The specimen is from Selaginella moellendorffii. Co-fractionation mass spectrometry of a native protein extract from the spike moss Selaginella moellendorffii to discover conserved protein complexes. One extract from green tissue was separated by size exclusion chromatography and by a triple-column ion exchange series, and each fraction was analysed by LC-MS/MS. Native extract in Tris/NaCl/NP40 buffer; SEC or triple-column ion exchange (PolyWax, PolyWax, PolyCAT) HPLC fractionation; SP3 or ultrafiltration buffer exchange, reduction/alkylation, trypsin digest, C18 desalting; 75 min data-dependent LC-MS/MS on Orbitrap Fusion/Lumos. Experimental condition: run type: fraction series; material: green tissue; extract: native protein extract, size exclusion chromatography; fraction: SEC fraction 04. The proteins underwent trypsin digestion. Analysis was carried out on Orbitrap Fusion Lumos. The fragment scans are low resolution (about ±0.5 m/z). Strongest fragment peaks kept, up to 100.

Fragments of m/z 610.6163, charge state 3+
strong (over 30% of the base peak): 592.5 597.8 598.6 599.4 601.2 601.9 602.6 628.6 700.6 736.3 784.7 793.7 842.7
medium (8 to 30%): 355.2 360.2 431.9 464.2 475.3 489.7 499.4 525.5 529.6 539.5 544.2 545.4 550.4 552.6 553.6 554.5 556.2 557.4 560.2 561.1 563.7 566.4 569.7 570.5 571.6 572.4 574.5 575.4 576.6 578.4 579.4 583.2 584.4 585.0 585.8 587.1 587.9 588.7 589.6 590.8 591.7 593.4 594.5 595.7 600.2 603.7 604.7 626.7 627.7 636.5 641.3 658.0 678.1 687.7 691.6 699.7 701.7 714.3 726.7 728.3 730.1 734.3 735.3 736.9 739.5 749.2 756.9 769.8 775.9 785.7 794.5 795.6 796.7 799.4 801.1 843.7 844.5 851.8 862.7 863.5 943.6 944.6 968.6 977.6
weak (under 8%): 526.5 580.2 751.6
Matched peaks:
- 499.4: y4
- 628.6: y5 +E
- 431.9: y7++ +YA
- 700.6: y11++
- 736.3: y12++ +A
- 793.7: y13++ +D
- 360.2: b3 +DED
- 601.9: b10++
- 842.7: b14++
Ranking:
1) DEDAFFKDYAESHKK 0.99
Theoretical neutral mass: 1828.8268 Da
Precursor mass error: +0.2 ppm
Bonds covered: 7 of 14
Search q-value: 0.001
Stretches of unproven order: D1-E2, F5-D8, Y9-A10, S12-K14